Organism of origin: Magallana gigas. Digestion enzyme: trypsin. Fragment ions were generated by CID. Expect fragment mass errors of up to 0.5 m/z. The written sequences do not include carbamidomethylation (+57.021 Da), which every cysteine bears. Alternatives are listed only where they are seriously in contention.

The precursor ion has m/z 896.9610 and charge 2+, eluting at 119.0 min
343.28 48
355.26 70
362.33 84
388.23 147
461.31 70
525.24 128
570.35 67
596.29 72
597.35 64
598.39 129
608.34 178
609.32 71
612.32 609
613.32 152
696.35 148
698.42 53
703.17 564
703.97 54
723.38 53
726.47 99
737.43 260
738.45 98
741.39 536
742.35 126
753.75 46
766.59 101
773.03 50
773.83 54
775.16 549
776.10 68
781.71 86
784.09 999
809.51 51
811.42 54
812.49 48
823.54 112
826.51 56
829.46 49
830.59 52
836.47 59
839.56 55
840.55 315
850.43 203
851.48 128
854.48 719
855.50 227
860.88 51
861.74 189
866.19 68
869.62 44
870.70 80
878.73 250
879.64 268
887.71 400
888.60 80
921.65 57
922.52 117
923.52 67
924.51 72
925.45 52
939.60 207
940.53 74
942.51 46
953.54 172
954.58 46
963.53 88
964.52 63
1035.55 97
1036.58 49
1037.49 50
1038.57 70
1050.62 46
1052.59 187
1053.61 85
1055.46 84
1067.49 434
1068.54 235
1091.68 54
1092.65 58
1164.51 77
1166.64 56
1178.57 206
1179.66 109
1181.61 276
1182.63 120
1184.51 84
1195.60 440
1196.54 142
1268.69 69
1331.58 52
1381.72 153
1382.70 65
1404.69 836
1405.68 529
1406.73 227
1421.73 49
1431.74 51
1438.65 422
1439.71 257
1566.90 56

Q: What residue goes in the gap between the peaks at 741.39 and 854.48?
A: The gap is 113.09, which matches leucine or isoleucine (L/I), residue mass 113.08.

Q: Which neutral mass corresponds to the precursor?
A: The neutral mass is 1791.907 Da, from (m/z − 1.00728) × 2.

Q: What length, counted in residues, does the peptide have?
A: 15 residues.

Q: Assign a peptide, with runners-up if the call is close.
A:
* ILQGWQNVLESYNTK	almost certain, 99%

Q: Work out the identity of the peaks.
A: 355.26: b3 | 362.33: y3 | 525.24: y4 | 570.35: a5 | 598.39: b5 | 612.32: y5 | 613.32: y5 isotope | 698.42: a6 | 723.38: y6-H2O | 726.47: b6 | 741.39: y6 | 742.35: y6 isotope | 784.09: y13^2+ | 836.47: y7-H2O | 840.55: b7 or y14^2+ | 854.48: y7 | 855.50: y7 isotope | 887.71: parent-H2O^2+ | 921.65: b8-H2O | 922.52: b8-NH3 | 923.52: b8-NH3 isotope | 939.60: b8 | 940.53: b8 isotope | 953.54: y8 | 954.58: y8 isotope | 1035.55: b9-NH3 | 1036.58: b9-NH3 isotope | 1050.62: y9-NH3 | 1052.59: b9 | 1053.61: b9 isotope | 1067.49: y9 | 1068.54: y9 isotope | 1178.57: y10-NH3 | 1179.66: y10-NH3 isotope | 1181.61: b10 | 1182.63: b10 isotope | 1195.60: y10 | 1196.54: y10 isotope | 1268.69: b11 | 1381.72: y11 | 1382.70: y11 isotope | 1421.73: y12-NH3 | 1431.74: b12 | 1438.65: y12 | 1439.71: y12 isotope | 1566.90: y13

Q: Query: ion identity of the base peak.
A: m/z 784.09 is assigned as y13^2+, that is, the last 13 residues (QGWQNVLESYNTK), charge 2+.

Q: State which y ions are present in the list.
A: y3, y4, y5, y6, y7, y8, y9, y10, y11, y12 and y13.

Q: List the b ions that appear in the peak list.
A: b3, b5, b6, b8, b9, b10, b11 and b12.

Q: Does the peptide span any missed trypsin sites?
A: Count: 0.